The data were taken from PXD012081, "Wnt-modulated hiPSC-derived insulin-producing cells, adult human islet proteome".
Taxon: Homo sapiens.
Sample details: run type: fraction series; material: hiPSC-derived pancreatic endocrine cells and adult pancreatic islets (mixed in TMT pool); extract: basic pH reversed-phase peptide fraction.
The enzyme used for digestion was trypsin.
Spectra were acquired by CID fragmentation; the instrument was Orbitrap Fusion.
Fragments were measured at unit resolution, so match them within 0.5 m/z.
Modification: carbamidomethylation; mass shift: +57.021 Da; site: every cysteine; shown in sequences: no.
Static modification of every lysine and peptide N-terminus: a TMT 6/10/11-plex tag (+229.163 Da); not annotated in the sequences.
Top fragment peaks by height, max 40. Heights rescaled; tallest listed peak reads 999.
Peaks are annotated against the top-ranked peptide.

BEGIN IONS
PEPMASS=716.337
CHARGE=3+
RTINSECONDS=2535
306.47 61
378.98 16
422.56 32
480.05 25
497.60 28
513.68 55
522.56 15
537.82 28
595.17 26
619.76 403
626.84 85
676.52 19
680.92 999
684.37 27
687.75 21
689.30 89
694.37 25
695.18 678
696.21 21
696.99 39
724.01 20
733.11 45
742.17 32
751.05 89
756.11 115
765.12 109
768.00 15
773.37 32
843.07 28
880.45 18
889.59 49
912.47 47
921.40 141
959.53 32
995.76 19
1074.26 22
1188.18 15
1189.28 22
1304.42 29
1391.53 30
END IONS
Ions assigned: 773.37 b5, 959.53 b7 +GE, 1304.42 b10 +DDD, 1391.53 b11 +S, 765.12 b12++ +H, 921.40 b15++ +PSE, 912.47 b15-H2O++, 756.11 y6 or b12-H2O++
Best hit: GIIIM(ox)GEDDDSHPSEMR - firm, 99%
Calculated mass: 2145.9874 Da; Bonds covered: 6 of 16; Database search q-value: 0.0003; Taxon: Homo sapiens